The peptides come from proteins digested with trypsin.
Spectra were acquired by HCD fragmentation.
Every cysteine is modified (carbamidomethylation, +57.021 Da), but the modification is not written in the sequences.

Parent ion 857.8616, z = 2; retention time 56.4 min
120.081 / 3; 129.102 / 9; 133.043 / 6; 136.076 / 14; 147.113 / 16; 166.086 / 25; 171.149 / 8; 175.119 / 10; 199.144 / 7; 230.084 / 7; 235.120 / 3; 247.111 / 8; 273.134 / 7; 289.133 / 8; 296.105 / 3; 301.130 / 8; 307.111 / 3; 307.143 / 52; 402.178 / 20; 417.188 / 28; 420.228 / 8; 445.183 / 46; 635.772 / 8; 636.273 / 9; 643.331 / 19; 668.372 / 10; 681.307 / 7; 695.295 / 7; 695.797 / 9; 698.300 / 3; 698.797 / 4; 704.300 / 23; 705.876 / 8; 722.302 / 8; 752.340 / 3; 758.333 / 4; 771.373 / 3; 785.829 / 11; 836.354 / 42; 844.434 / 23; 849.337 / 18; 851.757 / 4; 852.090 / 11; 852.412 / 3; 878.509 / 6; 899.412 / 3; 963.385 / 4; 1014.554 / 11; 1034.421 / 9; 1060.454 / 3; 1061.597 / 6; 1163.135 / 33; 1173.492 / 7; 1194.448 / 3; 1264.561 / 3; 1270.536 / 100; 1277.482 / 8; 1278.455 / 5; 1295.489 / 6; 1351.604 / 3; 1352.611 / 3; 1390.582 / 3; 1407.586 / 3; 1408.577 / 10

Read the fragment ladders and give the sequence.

A precursor at m/z 857.8616 with charge 2+ means a neutral mass of 1713.709 Da.

For the y series, read from the C-terminus and start from water plus a proton (19.018):
y1 147.113: +128.095 = K
y2 307.143: +160.030 = C(+57.02)
y3 420.228: +113.085 = L/I
y5 681.307: +261.079 = a mass that would fit C(+57.02) + T, or M(+15.99) + N
y6 752.340: +71.033 = A
y7 899.412: +147.072 = F
y9 1173.492: +274.080 = a mass that would fit C(+57.02) + N
y10 1270.536: +97.044 = P
y11 1407.586: +137.050 = H
From the last y ion to the intact peptide (MH+): 307.13 = a stretch that the mass alone does not identify

Reading the b ions from the N-terminus, with a proton (1.007) as the start:
b? 445.183: +444.176 = a stretch that the mass alone does not identify
b? 963.385: +518.202 = a stretch that the mass alone does not identify
b? 1034.421: +71.036 = A
b? 1194.448: +160.027 = C(+57.02)
b? 1295.489: +101.041 = T
b? 1408.577: +113.088 = L/I
Delta mass, final b ion to full peptide (MH+ minus water): 288.13 = a mass that would fit C(+57.02) + K

What the steps support is <307.13>HP<274.080>FACTLCK; they leave the rest open. Mass does not tell L from I, so L stands for either.

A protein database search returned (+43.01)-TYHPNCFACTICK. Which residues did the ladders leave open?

Gap 307.13 -> (+43.01)-TY (307.117)
Gap 274.080 -> NC(+57.02) (274.074)
Peptide mass: 1713.706 Da (calculated).

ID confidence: firm
Fragment annotation:
120.08 → Imm-F
129.10 → y1-H2O
133.04 → Imm-C(cam)
136.08 → Imm-Y
147.11 → y1
235.12 → HP internal
273.13 → YH-CO internal
289.13 → y2-H2O
301.13 → YH internal
307.14 → y2
417.19 → a3
420.23 → y3
445.18 → b3
635.77 → y10++
636.27 → y10++ iso1
681.31 → y5
695.30 → y11-H2O++
695.80 → y11-H2O++ iso1
704.30 → y11++
752.34 → y6
785.83 → y12++
849.34 → parent-NH3++
899.41 → y7
963.39 → b7
1034.42 → b8
1173.49 → y9
1194.45 → b9
1270.54 → y10
1277.48 → b10-H2O
1278.46 → b10-NH3
1295.49 → b10
1390.58 → b11-H2O
1407.59 → y11
1408.58 → b11